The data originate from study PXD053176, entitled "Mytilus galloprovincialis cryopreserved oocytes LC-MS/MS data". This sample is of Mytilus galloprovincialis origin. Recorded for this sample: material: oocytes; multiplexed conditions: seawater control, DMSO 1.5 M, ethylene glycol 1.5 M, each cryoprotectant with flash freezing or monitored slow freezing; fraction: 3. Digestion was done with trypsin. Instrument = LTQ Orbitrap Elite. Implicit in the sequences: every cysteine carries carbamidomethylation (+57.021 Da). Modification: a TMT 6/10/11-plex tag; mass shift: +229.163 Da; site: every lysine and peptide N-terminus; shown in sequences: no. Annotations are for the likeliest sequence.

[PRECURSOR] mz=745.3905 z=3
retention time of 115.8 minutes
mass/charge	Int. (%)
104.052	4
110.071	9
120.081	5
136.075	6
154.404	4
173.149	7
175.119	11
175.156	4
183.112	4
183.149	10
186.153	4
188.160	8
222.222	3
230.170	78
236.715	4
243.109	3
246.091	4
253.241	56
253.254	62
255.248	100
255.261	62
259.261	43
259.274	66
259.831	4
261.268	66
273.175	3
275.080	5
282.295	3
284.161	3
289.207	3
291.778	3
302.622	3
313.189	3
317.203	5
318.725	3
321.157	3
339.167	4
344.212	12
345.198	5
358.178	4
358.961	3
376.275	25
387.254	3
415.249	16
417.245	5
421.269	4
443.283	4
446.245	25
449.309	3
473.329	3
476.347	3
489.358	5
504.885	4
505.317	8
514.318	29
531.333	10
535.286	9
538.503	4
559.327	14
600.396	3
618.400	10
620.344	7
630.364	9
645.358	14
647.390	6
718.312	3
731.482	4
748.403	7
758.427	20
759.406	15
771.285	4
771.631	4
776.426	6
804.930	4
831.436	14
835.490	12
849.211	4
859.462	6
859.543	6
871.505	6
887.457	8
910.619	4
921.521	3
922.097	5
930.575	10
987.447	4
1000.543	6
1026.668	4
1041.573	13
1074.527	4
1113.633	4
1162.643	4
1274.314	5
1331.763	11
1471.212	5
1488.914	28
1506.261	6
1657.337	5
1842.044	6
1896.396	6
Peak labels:
376.275	y(1) +K
505.317	y(2) +E
620.344	y(3) +D
748.403	y(4) +Q
344.212	b(1) +N
415.249	b(2) +A
514.318	b(3) +V
645.358	b(4) +M
759.406	b(5) +N
887.457	b(6) +Q
1000.543	b(7) +L
831.436	y(5)-CH4SO
1041.573	y(7)-CH4SO
387.254	a(2)
859.462	a(6)
104.052	M immonium
230.170	tag ion
Proposed peptides:
1) NAVMNQLEPIM(ox)QDEK (confidence 90%)
Calculated monoisotopic mass: 2233.1488 Da; Bond coverage: 11 of 14; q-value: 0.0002; Observed mass: 2233.150 Da
Likely interfering peptide: SEIAQIELK, charge 2, m/z 744.95; its peaks: b(2) 446.245, y(2) 489.358, b(3) 559.327, y(3) 618.400, b(4) 630.364, y(4) 731.482, b(5) 758.427, y(5) 859.543, b(6) 871.505, y(6) 930.575, b(8) 1113.633